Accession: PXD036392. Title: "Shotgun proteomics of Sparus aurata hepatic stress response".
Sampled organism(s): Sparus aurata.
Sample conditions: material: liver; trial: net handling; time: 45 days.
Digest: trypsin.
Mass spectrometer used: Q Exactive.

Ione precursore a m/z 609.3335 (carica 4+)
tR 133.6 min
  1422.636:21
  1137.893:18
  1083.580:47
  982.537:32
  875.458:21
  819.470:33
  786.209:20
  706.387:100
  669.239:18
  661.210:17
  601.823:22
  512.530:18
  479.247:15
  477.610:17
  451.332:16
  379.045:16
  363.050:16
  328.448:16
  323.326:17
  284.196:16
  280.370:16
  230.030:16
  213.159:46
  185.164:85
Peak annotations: 706.387 = y6+, 819.470 = y7+ +L, 982.537 = y8+ +Y, 1083.580 = y9+ +T, 213.159 = b2+ +VL, 284.196 = b3+ +A, 601.823 = y10-H2O++, 185.164 = a2+
Peptide candidates:
1) VLAFGAKPESTLHTYLPSFLSR (0.90)
Modifications: none; Elemental formula: C114H176N28O31; Calculated mass: 2433.3056 Da; Intensity explained: 58%; Organism: Sparus aurata; Observed mass: 2433.305 Da; Order taken from the database: V1-L2, F4-H13, P17-R22